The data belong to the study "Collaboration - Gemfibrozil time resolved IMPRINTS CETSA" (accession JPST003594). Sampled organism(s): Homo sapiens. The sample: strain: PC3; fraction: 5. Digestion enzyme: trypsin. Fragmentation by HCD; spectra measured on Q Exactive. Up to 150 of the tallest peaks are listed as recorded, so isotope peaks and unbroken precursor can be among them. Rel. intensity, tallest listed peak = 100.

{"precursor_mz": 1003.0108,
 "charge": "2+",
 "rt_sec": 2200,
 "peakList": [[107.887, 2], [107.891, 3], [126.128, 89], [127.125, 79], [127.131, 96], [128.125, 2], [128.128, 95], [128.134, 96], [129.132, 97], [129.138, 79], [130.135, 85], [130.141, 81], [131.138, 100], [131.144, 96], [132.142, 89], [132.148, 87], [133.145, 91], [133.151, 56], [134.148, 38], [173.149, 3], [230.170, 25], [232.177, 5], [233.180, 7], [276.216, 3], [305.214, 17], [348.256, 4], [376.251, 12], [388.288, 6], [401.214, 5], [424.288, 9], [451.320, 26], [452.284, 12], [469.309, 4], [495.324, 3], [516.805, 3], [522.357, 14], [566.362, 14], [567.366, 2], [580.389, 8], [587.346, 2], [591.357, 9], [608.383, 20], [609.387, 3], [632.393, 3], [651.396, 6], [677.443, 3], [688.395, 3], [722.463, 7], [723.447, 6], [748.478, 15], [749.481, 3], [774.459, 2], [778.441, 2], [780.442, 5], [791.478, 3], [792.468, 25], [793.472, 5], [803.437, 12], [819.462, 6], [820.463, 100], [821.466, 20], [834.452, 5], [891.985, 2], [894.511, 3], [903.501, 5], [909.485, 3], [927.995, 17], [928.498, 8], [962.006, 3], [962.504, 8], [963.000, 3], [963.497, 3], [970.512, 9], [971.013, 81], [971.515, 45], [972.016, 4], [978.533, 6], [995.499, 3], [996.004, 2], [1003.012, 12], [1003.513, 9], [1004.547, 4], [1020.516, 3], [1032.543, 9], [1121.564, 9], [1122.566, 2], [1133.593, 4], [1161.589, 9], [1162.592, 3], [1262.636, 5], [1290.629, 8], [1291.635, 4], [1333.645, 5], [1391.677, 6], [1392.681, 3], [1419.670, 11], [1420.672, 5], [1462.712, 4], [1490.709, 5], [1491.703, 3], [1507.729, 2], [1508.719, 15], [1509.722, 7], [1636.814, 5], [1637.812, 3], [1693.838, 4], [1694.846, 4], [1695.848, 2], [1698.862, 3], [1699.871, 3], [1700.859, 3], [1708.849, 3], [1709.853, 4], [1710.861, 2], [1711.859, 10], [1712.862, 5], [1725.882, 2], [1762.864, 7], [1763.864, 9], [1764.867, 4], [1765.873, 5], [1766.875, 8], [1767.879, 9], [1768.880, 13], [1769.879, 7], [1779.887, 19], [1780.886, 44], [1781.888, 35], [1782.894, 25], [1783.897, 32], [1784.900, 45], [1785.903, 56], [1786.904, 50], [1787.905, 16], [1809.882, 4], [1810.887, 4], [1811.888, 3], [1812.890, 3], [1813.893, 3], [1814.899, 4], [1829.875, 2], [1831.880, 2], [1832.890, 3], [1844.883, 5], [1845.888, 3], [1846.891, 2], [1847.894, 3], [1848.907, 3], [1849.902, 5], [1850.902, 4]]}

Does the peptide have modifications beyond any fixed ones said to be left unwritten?
Yes, as follows: a TMTpro tag on the N-terminus, oxidation on M5 and a TMTpro tag on K11.

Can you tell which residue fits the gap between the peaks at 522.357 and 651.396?
The spacing of 129.039 matches glutamate (E), whose residue mass is 129.043.

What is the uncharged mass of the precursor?
It is 2004.007 Da, since (m/z − 1.00728) × 2 gives that value.

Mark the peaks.
451.320 (y1+ +K[+304.2071]), 522.357 (y2+ +A), 651.396 (y3+ +E), 780.442 (y4+ +E), 909.485 (y5+ +E), 452.284 (b1+ +[+304.2071]-F), 608.383 (b2+ +R), 820.463 (b4+ +PD), 1020.516 (y6-H2O+), 1121.564 (y7-CH4SO+), 1333.645 (y9-CH4SO+), 591.357 (b2-NH3+), 803.437 (b4-NH3+), 903.501 (b5-CH4SO+), 1032.543 (b6-CH4SO+), 1161.589 (b7-CH4SO+), 1290.629 (b8-CH4SO+), 1419.670 (b9-CH4SO+), 1490.709 (b10-CH4SO+), 424.288 (a1+), 580.389 (a2+), 677.443 (a3+), 792.468 (a4+), 971.013 (parent-CH4SO++), 1003.012 (parent++), 305.214 (intact tag), 126.128 (reporter), 127.125 (reporter), 127.131 (reporter), 128.125 (reporter), 128.128 (reporter), 128.134 (reporter), 129.132 (reporter), 129.138 (reporter), 130.135 (reporter), 130.141 (reporter), 131.138 (reporter), 131.144 (reporter), 132.142 (reporter), 132.148 (reporter), 133.145 (reporter), 133.151 (reporter), 134.148 (reporter), 609.387 (b2+ M+1), 793.472 (a4+ M+1), 821.466 (b4+ M+1), 971.515 (parent-CH4SO++ M+1), 972.016 (parent-CH4SO++ M+2), 1003.513 (parent++ M+1), 1122.566 (y7-CH4SO+ M+1), 1162.592 (b7-CH4SO+ M+1), 1291.635 (b8-CH4SO+ M+1), 1420.672 (b9-CH4SO+ M+1), 1491.703 (b10-CH4SO+ M+1)

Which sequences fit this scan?
[+304.2071]-FRPDM[+15.9949]EEEEAK[+304.2071] (prob. 99%)

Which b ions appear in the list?
b1, b2 and b4.